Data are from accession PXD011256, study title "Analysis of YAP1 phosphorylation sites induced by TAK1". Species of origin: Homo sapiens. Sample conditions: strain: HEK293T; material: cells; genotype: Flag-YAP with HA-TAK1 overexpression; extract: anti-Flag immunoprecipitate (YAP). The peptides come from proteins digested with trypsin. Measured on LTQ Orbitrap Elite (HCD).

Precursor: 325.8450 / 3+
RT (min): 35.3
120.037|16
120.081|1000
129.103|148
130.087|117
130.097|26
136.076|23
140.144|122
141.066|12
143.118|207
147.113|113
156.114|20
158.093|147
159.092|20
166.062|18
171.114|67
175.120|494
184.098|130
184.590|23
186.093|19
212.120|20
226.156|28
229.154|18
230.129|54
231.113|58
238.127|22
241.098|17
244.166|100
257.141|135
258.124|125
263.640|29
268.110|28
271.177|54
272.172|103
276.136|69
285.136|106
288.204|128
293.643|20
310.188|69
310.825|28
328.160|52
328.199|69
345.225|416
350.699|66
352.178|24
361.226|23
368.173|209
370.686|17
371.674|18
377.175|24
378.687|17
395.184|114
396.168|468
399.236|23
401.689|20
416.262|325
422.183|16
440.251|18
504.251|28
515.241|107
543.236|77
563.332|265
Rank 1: QFHFAGIR [very high, 99%]
Modifications: none
Molecular formula: C46H66N14O10
Precursor error: +4.6 ppm
Explained intensity: 69%
Backbone bonds with an ion: 6 of 7
Protein: Protein FAM83D (FAM83D, Q9H4H8)
Residues: 532-539
Species: Homo sapiens
Observed mass: 974.513 Da
Order taken from the database: Q1-F2
Fragment matches:
F immonium: 120.081
internal GI-CO: 143.118
y1-NH3: 158.093
internal GI: 171.114
y1: 175.120
internal FH-CO: 257.141
b2-H2O: 258.124
y2-NH3: 271.177
b2: 276.136
internal FH: 285.136
y2: 288.204
y3-NH3: 328.199
y3: 345.225
y6++: 350.699
b3-H2O: 395.184
b3-NH3: 396.168
y4-NH3: 399.236
y4: 416.262
b4-NH3: 543.236
y5: 563.332